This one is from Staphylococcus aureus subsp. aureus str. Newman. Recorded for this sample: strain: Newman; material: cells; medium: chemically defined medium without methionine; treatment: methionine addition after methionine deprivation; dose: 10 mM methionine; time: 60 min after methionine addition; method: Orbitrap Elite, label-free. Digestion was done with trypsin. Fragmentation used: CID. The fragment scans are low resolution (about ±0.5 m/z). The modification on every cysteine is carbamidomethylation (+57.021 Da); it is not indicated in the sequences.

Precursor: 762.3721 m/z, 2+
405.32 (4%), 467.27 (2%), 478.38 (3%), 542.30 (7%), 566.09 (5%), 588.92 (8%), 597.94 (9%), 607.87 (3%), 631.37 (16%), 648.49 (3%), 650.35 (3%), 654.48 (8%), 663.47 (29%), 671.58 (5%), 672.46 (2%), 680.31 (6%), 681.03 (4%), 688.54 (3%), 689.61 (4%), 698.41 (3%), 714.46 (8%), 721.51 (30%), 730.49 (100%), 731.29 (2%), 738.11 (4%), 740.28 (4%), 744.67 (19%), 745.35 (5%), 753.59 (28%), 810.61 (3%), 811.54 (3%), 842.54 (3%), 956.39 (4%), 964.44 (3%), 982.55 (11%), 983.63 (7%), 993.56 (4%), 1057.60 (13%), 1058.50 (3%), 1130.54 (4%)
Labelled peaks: b4 = 467.27, y4 = 542.30, y10-H2O++ = 588.92, y10++ = 597.94, y11++ = 663.47, y6 = 714.46, p-H2O++ = 753.59, b7 = 810.61, y7 = 842.54, b9-H2O = 964.44, b9 = 982.55, b9 M+1 = 983.63, y9 = 1057.60, y9 M+1 = 1058.50
Best candidate: VVMHTNKGDM(ox)TFK
How sure: 99%
Modifications: oxidation on M10
Elemental formula: C65H106N18O20S2
Precursor error: +1.6 ppm
Share of listed intensity explained: 35%
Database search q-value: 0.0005
Species: Staphylococcus aureus
Residues whose order the peaks leave open: T5-N6, G8-D9, M10-K13